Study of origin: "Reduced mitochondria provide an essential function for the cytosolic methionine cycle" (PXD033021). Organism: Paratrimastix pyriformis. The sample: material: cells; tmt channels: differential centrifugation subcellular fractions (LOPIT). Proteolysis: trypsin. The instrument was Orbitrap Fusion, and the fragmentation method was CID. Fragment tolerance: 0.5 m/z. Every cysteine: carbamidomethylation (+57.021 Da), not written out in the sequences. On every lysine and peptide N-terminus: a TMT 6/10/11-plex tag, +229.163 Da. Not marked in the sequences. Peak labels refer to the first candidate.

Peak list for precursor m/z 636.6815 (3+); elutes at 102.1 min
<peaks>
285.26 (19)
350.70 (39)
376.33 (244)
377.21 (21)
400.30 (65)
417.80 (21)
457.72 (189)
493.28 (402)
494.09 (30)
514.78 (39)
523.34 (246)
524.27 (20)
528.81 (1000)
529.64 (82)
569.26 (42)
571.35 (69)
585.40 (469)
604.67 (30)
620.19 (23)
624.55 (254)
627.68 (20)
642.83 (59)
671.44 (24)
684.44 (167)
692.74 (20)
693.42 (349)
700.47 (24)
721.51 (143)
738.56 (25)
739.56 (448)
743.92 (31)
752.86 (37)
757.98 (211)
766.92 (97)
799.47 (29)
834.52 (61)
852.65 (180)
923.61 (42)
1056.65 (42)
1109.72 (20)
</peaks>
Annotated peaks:
- b8++, 528.81
- b9++, 585.40
- y4, 739.56
- b7++ or y11+++, 493.28
- b11++, 693.42
- y3, 624.55
- y2, 523.34
- y1, 376.33
- b12-H2O++, 757.98
- b6++, 457.72
- y5, 852.65
- b11-H2O++, 684.44
- y4-H2O, 721.51
- b12++, 766.92
- b5++, 400.30
- y5-H2O, 834.52
- b10++, 642.83
- b8, 1056.65
- y6, 923.61
- b3, 569.26
- b4++, 350.70
- b5, 799.47
- b4, 700.47
- y1 13C, 377.21
- y8, 1109.72
- y2 13C, 524.27
Likeliest peptide: TTHMVDAAIDTFK [firm, 99%]
Chemical formula: C79[13C]8H140N18[15N]2O25S
Mass error: -0.1 ppm
Bonds covered: 10 of 12
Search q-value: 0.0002
Protein's organism: Paratrimastix pyriformis
Observed mass: 1907.023 Da